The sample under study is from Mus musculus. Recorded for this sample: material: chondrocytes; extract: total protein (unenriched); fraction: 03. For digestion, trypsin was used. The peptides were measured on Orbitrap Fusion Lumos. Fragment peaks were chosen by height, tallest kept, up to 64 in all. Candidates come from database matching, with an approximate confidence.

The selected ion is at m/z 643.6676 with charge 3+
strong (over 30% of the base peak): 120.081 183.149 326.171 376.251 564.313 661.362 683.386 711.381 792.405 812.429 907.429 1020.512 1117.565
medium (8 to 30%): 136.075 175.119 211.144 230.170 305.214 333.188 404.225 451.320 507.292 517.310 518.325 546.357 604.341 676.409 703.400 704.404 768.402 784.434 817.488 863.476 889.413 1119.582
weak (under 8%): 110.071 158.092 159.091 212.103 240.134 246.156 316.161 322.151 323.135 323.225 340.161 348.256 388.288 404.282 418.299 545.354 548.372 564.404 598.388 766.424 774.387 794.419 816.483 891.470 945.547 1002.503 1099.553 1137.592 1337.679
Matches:
- (tmtpro)-AMGFTPLDMGSLASAR - 0.99
Formula: C77[13C]7H138N20[15N]2O25S2
Calculated mass: 1927.9820 Da
Mass error: -0.6 ppm
Intensity explained: 79%
Bond coverage: 15 of 15
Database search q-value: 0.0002
Protein's organism: Mus musculus
Observed mass: 1927.981 Da
Assignments:
175.119,y1
246.156,y2
333.188,y3
404.225,y4
517.310,y5
604.341,y6
661.362,y7
792.405,y8
907.429,y9
1020.512,y10
1117.565,y11
376.251,b1
507.292,b2
564.313,b3
711.381,b4
812.429,b5
1137.592,b8
158.092,y1-NH3
316.161,y3-NH3
774.387,y8-H2O
889.413,y9-H2O
1002.503,y10-H2O
1099.553,y11-H2O
794.419,b5-H2O
891.470,b6-H2O
1119.582,b8-H2O
348.256,a1
683.386,a4
784.434,a5
183.149,int(PL-CO)
211.144,int(PL)
326.171,int(PLD)
120.081,imm. F
305.214,cleaved tag